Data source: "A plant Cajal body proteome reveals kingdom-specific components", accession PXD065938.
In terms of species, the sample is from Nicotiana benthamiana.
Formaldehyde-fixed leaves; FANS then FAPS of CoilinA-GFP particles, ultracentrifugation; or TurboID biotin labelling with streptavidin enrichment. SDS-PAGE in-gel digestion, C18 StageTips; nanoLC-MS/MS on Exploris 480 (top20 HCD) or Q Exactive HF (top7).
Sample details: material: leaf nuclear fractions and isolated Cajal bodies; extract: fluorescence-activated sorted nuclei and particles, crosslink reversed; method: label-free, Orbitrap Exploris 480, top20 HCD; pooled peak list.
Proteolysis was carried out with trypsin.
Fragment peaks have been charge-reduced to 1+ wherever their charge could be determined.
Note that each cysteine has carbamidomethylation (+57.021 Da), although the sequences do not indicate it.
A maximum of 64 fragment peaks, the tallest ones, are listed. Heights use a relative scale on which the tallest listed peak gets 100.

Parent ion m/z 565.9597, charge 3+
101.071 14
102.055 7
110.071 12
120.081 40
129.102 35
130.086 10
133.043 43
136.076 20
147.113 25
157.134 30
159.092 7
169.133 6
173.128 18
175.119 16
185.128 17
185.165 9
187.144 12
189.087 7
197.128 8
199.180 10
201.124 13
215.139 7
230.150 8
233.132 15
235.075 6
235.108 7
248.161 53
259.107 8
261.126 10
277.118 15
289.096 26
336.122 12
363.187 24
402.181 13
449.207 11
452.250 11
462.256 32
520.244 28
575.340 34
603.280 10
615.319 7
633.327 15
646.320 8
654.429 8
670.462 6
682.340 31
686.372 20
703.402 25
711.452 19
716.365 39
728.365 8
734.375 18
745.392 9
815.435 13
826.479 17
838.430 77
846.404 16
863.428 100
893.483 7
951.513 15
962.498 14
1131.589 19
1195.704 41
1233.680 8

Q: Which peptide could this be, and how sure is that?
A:
1) TSM(+15.99)IALTVCQIVDTK | 0.99

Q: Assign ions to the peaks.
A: imm(Q) (101.071); y1-H2O (129.102); y1-NH3 (130.086); imm(C(cam)) (133.043); y1 (147.113); int IA-CO (157.134); int TV-CO (173.128); int IA (185.128); int LT-CO (187.144); b2 (189.087); int LT-H2O (197.128); int TV (201.124); int LT (215.139); y2-H2O (230.150); int M(+15.99)I-CO (233.132); int SM(+15.99) (235.075); y2 (248.161); int M(+15.99)I (261.126); int CQ (289.096); b3 (336.122); y3 (363.187); int CQI (402.181); b4 (449.207); y4 (462.256); b5 (520.244); y5 (575.340); b6-H2O (615.319); b6 (633.327); y6-NH3 (686.372); y6 (703.402); b7-H2O (716.365); b7 (734.375); y13-H2O++ (745.392); b8-H2O (815.435); y7-NH3 (846.404); y7 (863.428); y8 (962.498)